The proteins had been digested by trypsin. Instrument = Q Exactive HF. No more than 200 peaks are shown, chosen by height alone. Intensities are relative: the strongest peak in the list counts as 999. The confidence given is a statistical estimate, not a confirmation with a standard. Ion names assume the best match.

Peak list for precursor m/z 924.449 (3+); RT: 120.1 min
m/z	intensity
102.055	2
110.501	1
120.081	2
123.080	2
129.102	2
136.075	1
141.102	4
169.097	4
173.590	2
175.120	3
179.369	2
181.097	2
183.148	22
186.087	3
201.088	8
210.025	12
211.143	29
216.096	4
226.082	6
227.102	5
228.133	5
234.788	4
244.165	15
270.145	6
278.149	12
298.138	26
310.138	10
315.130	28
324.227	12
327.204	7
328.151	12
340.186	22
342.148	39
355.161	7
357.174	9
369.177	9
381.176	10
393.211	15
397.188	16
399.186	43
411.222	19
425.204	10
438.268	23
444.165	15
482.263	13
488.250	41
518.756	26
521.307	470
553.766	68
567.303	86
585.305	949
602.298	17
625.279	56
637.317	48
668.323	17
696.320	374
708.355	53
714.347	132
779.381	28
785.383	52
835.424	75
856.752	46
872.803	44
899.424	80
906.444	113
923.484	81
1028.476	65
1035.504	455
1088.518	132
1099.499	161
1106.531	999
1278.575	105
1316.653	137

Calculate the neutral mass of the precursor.
The calculation (m/z − 1.00728) × 3 returns 2770.325 Da.

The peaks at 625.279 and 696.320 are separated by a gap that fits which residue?
Gap 71.041: alanine (A), residue mass 71.037.

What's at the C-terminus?
Residue: lysine (K).

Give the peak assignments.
[(244.165, "y2 +PK"), (488.250, "y4 +PM[Oxidation]"), (585.305, "y5 +P"), (714.347, "y6 +E"), (785.383, "y7 +A"), (899.424, "y8 +N"), (1028.476, "y9 +E"), (1099.499, "y10 +A"), (169.097, "b2 +AP"), (270.145, "b3 +T"), (399.186, "b4 +E"), (625.279, "b6 +PE"), (696.320, "b7 +A"), (906.444, "b9 +PL"), (1035.504, "b10 +E"), (1106.531, "b11 +A"), (1316.653, "b13 +PL"), (129.102, "y1-18"), (521.307, "y5-64"), (835.424, "y8-64"), (381.176, "b4-18"), (1088.518, "b11-18"), (141.102, "a2"), (668.323, "a7"), (183.148, "internal PL-28"), (186.087, "internal NA"), (201.088, "internal EA"), (211.143, "internal PL"), (227.102, "internal EP"), (228.133, "internal LN"), (298.138, "internal PEA"), (310.138, "internal PTE-18"), (315.130, "internal NEA"), (324.227, "internal PLL"), (328.151, "internal PTE"), (340.186, "internal PLE"), (342.148, "internal PPM[Oxidation]"), (357.174, "internal LNE"), (411.222, "internal EAPL"), (425.204, "internal PTEP"), (438.268, "internal PLLN"), (637.317, "internal PEAPLE"), (102.055, "E immonium")]

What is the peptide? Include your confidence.
APTEPEAPLEAPLLNEAENAEPPM[Oxidation]PK
Certainty: 98%
Other candidates: -